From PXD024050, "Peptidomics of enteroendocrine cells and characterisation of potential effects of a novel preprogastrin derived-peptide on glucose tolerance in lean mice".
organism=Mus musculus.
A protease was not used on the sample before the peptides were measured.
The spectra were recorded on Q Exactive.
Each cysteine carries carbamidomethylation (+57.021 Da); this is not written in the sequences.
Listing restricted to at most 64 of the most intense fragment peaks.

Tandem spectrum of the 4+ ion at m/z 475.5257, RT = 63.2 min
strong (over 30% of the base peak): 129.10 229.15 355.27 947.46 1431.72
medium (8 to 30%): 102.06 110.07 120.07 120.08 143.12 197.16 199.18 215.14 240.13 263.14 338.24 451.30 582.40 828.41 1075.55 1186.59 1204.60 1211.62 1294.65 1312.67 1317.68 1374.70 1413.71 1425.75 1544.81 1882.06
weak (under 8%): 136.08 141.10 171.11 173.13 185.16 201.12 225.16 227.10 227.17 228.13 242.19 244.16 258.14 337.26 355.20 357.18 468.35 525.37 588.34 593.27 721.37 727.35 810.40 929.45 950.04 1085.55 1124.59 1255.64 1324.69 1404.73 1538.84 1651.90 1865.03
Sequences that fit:
#1 KLILGGLEKPEKKEDTT [99%]
PTMs: none; Elemental formula: C84H147N21O28; Theoretical neutral mass: 1898.0724 Da; Precursor mass error: +0.7 ppm; Explained intensity: 53%; Protein's organism: Mus musculus; Measured neutral mass: 1898.074 Da; Order not shown by the fragments: K1-L2, P10-E11, K13-T16
Explained peaks: 102.06: y1-18, 120.07: y1, 143.12: int(LG-28), 171.11: int(LG), 199.18: int(LI-28), 225.16: b2-17, 227.10: int(PE), 227.17: int(LI), 228.13: int(LGG), 240.13: int(EK-18), 242.19: b2, 258.14: int(EK), 337.26: b3-18, 338.24: b3-17, 355.27: b3, 357.18: int(GGLE), 468.35: b4, 525.37: b5, 582.40: b6, 593.27: y5, 721.37: y6, 727.35: int(PEKKED), 929.45: y8-18, 947.46: y8, 950.04: prec(2+), 1075.55: y9, 1186.59: y10-18, 1204.60: y10, 1317.68: y11, 1374.70: y12, 1413.71: y13-18, 1431.72: y13, 1544.81: y14